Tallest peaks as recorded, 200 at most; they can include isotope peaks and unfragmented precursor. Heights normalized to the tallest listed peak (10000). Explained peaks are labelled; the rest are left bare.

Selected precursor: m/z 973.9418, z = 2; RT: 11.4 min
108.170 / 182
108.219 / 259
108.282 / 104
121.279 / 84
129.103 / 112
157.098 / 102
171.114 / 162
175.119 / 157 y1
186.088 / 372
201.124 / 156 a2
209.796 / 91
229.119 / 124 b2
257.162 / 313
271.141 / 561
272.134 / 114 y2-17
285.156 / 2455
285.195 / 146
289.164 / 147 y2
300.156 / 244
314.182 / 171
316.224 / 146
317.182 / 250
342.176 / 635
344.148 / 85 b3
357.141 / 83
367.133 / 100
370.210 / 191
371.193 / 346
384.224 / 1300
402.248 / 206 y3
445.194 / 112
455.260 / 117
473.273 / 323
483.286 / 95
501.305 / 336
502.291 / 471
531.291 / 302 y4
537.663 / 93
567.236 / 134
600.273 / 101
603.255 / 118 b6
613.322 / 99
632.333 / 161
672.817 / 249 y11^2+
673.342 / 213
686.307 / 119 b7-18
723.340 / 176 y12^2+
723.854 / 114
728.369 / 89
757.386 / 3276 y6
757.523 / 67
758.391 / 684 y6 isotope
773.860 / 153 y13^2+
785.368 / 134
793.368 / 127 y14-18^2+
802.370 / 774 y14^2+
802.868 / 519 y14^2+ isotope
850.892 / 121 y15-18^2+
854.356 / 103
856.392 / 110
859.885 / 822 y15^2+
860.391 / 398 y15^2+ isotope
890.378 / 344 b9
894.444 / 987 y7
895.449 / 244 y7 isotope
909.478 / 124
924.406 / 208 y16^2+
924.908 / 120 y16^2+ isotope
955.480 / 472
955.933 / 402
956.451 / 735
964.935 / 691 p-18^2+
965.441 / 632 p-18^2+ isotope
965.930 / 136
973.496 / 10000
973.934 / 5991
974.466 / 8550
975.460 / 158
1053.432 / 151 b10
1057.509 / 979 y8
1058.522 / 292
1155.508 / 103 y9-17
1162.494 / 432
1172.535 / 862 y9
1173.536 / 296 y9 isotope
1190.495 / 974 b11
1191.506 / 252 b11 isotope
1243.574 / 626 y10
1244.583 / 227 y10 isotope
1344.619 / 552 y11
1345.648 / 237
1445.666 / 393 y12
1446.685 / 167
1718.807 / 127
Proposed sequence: VEDGTTTADYHPEEINR
Conf.: 99%
Modified residues: none
Calculated mass: 1945.8654 Da
Backbone bonds with an ion: 15 of 16

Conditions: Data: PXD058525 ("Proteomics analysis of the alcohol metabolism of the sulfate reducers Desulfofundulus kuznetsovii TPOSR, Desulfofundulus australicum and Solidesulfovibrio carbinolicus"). Conditions of this sample: organism: Desulfofundulus kuznetsovii; strain: TPOSR; material: cells; genotype: wild type; treatment: electron donor: lactate (control); dose: 20 mM; time: mid-exponential phase; setting: 55 °C. Proteins were digested with trypsin. Peptides were fragmented with HCD and the spectra were recorded on Orbitrap Exploris 480.